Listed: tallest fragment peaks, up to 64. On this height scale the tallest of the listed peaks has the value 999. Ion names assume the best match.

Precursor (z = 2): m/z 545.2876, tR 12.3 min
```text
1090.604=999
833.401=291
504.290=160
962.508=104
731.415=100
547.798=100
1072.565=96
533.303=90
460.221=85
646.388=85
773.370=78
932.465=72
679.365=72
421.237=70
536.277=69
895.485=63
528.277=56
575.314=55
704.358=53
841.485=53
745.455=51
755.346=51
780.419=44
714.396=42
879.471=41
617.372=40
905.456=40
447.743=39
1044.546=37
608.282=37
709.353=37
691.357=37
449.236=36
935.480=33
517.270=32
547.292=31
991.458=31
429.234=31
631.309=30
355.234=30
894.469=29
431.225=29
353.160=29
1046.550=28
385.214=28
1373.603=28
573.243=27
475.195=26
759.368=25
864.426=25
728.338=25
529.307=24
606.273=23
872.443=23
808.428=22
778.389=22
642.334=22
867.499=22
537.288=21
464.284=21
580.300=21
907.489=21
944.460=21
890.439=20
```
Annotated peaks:
| m/z | ion |
|---|---|
| 353.160 | b3 |
| 464.284 | y4 |
| 533.303 | y5-H2O |
| 536.277 | parent-H2O^2 |
| 608.282 | b6-H2O |
| 755.346 | b7-H2O |
| 773.370 | b7 |
| 872.443 | b8 |
| 895.485 | y9 |
Best match: [+57.0215]-HGTVSSFVAK (speculative, 25%); H[+57.0215]GTVSSFVAK (speculative, 15%); something unlisted (tentative, 60%)
The fragments leave the site open.
Precursor neutral mass: 1088.561 Da

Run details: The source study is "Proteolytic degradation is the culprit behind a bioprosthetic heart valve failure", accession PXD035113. Material from Homo sapiens was analysed. The protease here was trypsin. Instrument of acquisition: maXis.